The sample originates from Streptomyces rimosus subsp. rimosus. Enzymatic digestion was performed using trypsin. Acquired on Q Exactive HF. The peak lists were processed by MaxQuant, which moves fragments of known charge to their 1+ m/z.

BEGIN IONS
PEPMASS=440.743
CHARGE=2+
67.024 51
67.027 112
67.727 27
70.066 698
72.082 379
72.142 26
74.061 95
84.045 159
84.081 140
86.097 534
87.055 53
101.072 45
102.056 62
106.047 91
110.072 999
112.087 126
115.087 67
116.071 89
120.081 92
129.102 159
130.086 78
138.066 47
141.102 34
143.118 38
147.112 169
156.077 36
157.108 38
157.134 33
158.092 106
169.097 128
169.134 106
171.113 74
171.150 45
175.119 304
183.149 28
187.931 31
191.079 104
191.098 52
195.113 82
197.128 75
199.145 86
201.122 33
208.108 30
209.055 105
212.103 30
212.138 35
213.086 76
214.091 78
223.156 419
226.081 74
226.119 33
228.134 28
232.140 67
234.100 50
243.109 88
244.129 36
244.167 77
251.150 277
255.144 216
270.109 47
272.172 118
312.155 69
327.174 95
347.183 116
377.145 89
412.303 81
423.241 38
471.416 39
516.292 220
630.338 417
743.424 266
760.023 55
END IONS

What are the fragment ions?
70.066 immonium P, 86.097 immonium L/I, 87.055 immonium N, 110.072 immonium H, 112.087 immonium R-NH3, 120.081 immonium F, 157.108 y(1)-H2O, 158.092 y(1)-NH3, 175.119 y(1), 212.103 int NP, 223.156 a(2), 228.134 int LN, 251.150 b(2), 255.144 y(2)-NH3, 272.172 y(2), 347.183 b(3)-H2O, 516.292 y(4), 630.338 y(5), 743.424 y(6)

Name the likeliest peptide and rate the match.
HLNPFPR - 99%

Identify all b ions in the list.
b2.

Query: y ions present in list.
y1, y2, y4, y5 and y6.

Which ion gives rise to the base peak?
m/z: 110.072 | Ion: immonium H | Description: the immonium ion of histidine

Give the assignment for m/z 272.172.
m/z 272.172 is y(2): the last 2 residues (PR), charge 1+.